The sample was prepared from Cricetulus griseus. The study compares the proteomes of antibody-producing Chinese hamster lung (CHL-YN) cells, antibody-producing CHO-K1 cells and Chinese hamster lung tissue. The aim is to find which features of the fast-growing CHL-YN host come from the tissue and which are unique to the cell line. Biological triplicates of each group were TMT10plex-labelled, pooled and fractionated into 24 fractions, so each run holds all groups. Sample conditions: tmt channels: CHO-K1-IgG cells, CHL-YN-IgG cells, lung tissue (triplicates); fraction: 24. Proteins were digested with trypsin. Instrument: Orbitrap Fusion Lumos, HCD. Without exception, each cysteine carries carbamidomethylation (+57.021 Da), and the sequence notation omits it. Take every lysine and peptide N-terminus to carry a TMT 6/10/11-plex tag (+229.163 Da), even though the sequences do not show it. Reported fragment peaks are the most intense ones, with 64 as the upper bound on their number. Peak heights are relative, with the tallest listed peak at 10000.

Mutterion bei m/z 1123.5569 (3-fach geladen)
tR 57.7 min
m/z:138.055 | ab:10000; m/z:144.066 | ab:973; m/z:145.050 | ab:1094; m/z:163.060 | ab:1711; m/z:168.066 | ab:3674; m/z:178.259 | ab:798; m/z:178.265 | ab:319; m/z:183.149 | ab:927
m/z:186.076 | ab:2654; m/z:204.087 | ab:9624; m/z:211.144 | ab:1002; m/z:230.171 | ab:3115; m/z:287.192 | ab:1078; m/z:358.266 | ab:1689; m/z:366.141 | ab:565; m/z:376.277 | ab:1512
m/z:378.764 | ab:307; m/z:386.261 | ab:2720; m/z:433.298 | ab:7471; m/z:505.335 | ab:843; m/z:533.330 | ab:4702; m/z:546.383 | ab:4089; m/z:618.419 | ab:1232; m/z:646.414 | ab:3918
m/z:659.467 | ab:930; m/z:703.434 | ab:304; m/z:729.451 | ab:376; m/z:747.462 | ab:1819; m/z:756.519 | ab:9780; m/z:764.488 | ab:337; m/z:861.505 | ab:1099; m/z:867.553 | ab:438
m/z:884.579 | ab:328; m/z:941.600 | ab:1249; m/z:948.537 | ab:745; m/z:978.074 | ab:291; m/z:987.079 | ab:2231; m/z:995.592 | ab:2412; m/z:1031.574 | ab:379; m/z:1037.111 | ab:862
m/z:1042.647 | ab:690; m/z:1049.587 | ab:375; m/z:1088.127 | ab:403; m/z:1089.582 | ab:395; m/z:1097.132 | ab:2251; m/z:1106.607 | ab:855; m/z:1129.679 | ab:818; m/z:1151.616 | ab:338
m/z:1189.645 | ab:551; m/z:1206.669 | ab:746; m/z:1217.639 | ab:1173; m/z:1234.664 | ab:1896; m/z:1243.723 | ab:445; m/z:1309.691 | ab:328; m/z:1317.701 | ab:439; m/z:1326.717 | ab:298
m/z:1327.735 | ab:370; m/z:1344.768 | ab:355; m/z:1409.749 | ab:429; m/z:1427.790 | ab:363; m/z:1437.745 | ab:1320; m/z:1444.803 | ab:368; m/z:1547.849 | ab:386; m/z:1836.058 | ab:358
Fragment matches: 138.055 = HexNAc fragment oxonium, 144.066 = HexNAc fragment oxonium, 168.066 = HexNAc-2H2O oxonium, 183.149 = internal PL-CO, 186.076 = HexNAc-H2O oxonium, 204.087 = HexNAc oxonium, 211.144 = internal PL, 230.171 = tag ion, 287.192 = b(1), 358.266 = a(2), 366.141 = HexHexNAc oxonium, 376.277 = y(1), 378.764 = y(5) 2+, 386.261 = b(2), 433.298 = y(2), 505.335 = a(3), 533.330 = b(3), 546.383 = y(3), 618.419 = a(4), 646.414 = b(4), 659.467 = y(4), 729.451 = b(5)-H2O, 747.462 = b(5), 756.519 = y(5), 861.505 = b(6), 867.553 = y(6)-NH3, 884.579 = y(6), 941.600 = y(7), 948.537 = b(7), 995.592 = Y0 2+, 1031.574 = b(8)-H2O, 1042.647 = y(8), 1049.587 = b(8), 1089.582 = b(9)-NH3, 1097.132 = Y1 2+, 1106.607 = b(9), 1129.679 = y(9), 1206.669 = a(10), 1217.639 = b(10)-NH3, 1234.664 = b(10), 1243.723 = y(10), 1327.735 = y(11)-NH3, 1344.768 = y(11), 1444.803 = b(12)
Call: GVFITN[Glycan:HexNAc2Hex6]STGQPLIGK (confidence 0.90)
Modifications: an N-glycan of composition HexNAc2Hex6 on N6
Backbone bonds with an ion: 14 of 14
Order not fixed by the main ion series: none